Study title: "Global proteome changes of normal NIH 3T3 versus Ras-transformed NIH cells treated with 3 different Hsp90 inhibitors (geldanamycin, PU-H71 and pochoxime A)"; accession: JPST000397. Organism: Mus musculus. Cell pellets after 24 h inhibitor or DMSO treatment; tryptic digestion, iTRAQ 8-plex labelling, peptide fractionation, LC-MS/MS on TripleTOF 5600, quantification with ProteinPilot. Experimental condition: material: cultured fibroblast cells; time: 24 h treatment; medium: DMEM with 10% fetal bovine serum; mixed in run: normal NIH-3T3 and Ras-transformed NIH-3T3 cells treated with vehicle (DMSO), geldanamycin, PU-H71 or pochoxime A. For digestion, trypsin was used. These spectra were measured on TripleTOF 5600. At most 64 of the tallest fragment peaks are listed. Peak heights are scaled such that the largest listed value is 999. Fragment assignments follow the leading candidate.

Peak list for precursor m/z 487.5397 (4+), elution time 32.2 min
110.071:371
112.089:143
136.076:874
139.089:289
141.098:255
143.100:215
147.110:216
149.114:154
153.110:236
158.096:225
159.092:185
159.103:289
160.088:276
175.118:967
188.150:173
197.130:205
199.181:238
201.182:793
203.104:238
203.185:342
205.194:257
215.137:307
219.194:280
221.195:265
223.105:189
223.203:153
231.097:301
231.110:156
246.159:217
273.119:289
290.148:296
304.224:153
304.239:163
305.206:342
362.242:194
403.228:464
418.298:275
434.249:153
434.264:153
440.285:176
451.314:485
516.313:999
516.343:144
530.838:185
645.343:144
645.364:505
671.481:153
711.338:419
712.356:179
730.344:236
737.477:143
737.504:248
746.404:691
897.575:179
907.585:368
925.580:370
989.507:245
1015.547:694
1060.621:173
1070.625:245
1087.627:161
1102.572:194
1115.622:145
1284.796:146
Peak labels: y1 = 175.118, y2 = 290.148, y3 = 403.228, y4 = 516.313, y5 = 645.364, y6 = 746.404, b1 = 737.504, b3 = 925.580, y2-NH3 = 273.119, b3-H2O = 907.585, b4-H2O = 1070.625, b6-H2O = 1284.796, Imm-Y = 136.076
Match: (itraq8)-K(itraq8)TSYLTELIDR
Confidence in the match: 99%
Elemental formula: C73[13C]14H147N21[15N]2O26
Monoisotopic mass: 1946.1298 Da
Error: -0.1 ppm
Bonds covered: 8 of 10
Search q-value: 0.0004
Residues the ladder does not order: T2-S3, Y4-L5